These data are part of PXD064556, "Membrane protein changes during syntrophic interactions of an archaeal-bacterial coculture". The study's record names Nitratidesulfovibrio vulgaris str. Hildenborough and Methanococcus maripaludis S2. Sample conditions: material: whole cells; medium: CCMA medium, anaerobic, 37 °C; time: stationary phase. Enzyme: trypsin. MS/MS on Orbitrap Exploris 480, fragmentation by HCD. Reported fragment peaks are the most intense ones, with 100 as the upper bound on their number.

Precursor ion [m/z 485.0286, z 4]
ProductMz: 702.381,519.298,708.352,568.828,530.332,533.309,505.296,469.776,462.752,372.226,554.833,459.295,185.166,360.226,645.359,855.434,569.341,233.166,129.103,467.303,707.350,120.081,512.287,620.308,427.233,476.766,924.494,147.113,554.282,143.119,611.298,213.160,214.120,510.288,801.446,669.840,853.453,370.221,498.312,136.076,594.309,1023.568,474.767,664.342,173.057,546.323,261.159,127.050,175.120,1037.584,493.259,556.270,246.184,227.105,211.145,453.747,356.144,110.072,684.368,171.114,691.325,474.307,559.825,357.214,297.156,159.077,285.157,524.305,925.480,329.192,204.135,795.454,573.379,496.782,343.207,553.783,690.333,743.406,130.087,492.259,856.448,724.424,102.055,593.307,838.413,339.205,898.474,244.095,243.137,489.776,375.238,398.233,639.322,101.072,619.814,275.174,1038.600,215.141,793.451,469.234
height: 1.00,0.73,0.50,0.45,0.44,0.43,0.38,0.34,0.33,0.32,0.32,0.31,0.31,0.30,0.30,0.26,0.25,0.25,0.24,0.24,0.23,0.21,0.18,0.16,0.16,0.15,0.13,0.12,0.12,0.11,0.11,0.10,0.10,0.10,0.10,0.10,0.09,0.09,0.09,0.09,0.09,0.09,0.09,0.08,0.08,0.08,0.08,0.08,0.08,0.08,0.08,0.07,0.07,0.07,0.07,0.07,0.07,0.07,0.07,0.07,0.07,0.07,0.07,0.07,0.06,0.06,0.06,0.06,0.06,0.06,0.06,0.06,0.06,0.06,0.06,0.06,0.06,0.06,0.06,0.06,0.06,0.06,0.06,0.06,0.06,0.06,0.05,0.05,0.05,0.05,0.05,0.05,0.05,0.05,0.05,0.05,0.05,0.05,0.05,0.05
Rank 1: RVNKPEEIVAVGDAVNVK
Probability: 99%
Modified residues: none | Explained intensity: 34% | Bond coverage: 12 of 17 | Protein's organism: Nitratidesulfovibrio vulgaris | Precursor neutral mass: 1936.085 Da
Assigned peaks: 102.055 E immonium, 129.103 y1-H2O, 130.087 y1-NH3, 147.113 y1, 244.095 internal GDA, 246.184 y2, 285.157 b7^3, 356.144 internal PEE, 360.226 y3, 370.221 b3, 427.233 b7^2, 459.295 y4, 469.234 internal PEEI, 474.767 b8-H2O^2, 498.312 b4, 524.305 b9-H2O^2, 530.332 y5, 533.309 b9^2, 559.825 b10-H2O^2, 568.828 b10^2, 645.359 y6, 684.368 y7-H2O, 702.381 y7, 801.446 y8, 853.453 b7